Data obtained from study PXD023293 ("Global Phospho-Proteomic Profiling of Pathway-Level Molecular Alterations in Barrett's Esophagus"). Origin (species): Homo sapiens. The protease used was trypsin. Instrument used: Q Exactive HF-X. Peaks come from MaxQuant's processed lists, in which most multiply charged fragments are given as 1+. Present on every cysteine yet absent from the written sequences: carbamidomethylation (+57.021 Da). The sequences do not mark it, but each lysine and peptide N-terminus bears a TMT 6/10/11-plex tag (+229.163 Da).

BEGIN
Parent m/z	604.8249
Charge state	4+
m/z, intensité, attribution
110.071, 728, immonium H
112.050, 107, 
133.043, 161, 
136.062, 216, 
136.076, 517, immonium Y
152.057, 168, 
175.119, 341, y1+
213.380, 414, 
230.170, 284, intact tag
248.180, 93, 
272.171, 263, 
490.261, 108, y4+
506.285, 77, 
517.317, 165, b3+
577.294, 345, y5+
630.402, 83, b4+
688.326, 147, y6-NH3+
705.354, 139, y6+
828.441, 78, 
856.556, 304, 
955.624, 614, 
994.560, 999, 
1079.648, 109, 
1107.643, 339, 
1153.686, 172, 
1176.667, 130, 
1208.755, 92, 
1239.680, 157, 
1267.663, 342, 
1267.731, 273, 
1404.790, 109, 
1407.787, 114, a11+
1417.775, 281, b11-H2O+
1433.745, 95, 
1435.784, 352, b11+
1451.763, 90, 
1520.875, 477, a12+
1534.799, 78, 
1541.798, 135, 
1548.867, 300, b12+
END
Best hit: SSILQHERPASLYQSSIDR
Certainty: 90%
Mods: only the fixed ones | Molecular formula: C101[13C]4H171N30[15N]O34 | Mass error: -0.2 ppm | Explained intensity: 44% | Cleavages seen: 8 of 18 | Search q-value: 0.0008 | Neutral mass: 2415.270 Da | Residues whose order the peaks leave open: S1-I3, Q5-S11, S16-D18